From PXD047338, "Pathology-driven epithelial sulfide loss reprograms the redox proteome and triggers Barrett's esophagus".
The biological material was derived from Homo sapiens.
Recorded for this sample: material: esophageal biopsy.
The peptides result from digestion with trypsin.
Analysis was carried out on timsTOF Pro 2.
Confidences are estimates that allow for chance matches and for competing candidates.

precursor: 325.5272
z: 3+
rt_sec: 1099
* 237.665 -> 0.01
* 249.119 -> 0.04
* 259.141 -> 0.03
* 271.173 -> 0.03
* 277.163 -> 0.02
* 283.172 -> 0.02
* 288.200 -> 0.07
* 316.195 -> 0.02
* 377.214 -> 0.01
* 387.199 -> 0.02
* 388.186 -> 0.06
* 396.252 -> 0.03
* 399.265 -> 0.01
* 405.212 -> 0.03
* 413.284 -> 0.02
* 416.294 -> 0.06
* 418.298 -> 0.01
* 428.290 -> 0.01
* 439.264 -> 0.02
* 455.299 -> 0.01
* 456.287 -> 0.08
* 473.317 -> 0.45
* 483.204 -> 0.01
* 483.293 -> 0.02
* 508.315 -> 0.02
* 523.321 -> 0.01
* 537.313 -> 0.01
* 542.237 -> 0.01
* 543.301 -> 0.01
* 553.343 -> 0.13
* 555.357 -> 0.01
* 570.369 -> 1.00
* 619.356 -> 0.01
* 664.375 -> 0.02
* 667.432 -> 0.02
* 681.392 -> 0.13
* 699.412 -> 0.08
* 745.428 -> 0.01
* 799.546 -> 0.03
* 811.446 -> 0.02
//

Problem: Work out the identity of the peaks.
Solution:
y2 +LR 288.200
y3 +K 416.294
y4 +G 473.317
y5 +P 570.369
y6 +E 699.412
b3 +KFE 405.212
y2-NH3 271.173
y3-NH3 399.265
y4-NH3 456.287
y5-NH3 553.343
y6-H2O 681.392
b2-NH3 259.141
b3-H2O 387.199
b3-NH3 388.186
a3 377.214

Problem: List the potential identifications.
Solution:
- KFEPGKLR (confidence 99%)

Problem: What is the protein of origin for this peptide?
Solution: Calponin-1 (CNN1, P51911), residues 151 to 158.